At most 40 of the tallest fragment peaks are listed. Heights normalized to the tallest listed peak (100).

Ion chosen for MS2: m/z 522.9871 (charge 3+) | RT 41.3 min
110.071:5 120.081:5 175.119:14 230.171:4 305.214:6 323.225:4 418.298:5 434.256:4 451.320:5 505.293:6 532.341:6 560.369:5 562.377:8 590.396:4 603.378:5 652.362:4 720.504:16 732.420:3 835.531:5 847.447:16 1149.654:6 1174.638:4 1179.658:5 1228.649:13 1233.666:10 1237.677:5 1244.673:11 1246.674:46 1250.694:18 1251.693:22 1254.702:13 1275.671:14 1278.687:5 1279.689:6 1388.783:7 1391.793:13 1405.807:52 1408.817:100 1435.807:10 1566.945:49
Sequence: [TMTpro]-LNAEDIK[TMTpro]R (0.90)
Modifications: a TMTpro tag on the N-terminus and a TMTpro tag on K7
Theoretical neutral mass: 1565.9386 Da
Intensity explained: 25%
Protein's organism: Rattus norvegicus
Precursor neutral mass: 1565.939 Da
Stretches of unproven order: I6-K7
What each peak is: 175.12 is y1, 305.21 is tag ion, 418.30 is b1, 532.34 is b2, 590.40 is y2-NH3, 603.38 is b3, 720.50 is y3, 732.42 is b4, 835.53 is y4, 847.45 is b5, 1149.65 is y7, 1566.95 is precursor

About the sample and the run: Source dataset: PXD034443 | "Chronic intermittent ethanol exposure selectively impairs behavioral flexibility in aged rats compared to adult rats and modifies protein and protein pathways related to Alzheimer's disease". Biological source: Rattus norvegicus. Digestion protease: trypsin. Acquisition was done on Q Exactive HF.